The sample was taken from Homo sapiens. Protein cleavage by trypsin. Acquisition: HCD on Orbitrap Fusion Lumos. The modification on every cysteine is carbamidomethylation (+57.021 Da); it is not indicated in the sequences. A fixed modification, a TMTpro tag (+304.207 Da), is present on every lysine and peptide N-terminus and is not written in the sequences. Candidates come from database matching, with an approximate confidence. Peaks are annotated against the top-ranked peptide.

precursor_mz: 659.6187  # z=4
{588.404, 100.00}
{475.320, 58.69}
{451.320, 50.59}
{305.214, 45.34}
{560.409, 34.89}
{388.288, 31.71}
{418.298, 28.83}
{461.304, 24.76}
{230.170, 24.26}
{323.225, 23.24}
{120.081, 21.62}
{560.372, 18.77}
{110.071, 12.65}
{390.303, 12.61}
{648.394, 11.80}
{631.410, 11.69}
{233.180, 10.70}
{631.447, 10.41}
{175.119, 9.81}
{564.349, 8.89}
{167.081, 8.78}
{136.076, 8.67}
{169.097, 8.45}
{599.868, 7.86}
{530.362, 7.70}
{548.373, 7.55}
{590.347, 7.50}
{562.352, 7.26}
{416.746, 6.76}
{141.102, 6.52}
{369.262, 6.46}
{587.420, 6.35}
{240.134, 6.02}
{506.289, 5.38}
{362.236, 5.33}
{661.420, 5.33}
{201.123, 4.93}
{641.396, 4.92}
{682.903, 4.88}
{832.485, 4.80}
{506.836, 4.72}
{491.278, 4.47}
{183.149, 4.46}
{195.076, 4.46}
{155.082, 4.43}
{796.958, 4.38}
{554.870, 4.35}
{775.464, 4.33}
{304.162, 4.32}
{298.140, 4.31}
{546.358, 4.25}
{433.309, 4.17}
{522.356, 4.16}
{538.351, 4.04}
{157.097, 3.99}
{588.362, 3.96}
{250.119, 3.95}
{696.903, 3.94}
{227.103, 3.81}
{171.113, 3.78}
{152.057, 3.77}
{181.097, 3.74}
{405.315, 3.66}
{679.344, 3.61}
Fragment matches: 451.32 [y1+ +K], 506.84 [y3++ +EK], 564.35 [y4++ +D], 599.87 [y5++ +A], 648.39 [y6++ +P], 362.24 [b1+ +G], 461.30 [b2+ +V], 560.37 [b3+ +V], 661.42 [b4+ +T], 775.46 [b5+ +N], 832.49 [b6+ +G], 682.90 [y7-H3PO4++], 796.96 [y9-H3PO4++], 433.31 [a2+], 305.21 [tag ion]
Candidate: GVVTNGLDLS(ph)PADEKK (confidence 99%)
Chemical formula: C94[13C]21H195N22[15N]6O38P
Precursor mass error: +0.2 ppm
Explained intensity: 26%
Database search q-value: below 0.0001
Organism: Homo sapiens
Measured neutral mass: 2634.446 Da